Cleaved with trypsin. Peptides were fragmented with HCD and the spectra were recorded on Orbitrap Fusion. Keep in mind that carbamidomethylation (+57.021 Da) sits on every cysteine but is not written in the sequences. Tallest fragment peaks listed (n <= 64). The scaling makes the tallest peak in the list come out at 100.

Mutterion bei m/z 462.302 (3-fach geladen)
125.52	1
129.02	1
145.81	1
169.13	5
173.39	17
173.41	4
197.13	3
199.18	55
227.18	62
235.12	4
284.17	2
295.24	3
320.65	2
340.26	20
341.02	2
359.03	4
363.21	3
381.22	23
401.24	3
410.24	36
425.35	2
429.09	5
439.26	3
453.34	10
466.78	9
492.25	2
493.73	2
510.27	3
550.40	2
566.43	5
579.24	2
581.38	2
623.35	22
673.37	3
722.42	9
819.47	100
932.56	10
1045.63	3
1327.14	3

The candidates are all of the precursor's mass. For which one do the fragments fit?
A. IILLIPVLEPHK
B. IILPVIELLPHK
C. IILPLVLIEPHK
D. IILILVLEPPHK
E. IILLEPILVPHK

A; IILLIPVLEPHK. The number of matched b and y ions is 13 for A, 5 for B, 8 for C, 11 for D and 8 for E.

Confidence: firm, 99%
Fragment assignments: [(169.13, "internal-PV-28"), (197.13, "internal-PV"), (199.18, "a(2)"), (227.18, "b(2)"), (235.12, "internal-PH"), (284.17, "y(2)"), (340.26, "b(3)"), (363.21, "y(3)-18"), (381.22, "y(3)"), (401.24, "y(7)-18^2"), (410.24, "y(7)^2"), (425.35, "a(4)"), (439.26, "internal-PVLE"), (453.34, "b(4)"), (466.78, "y(8)^2"), (492.25, "y(4)-18"), (510.27, "y(4)"), (566.43, "b(5)"), (623.35, "y(5)"), (673.37, "internal-PVLEPH"), (722.42, "y(6)"), (819.47, "y(7)"), (932.56, "y(8)")]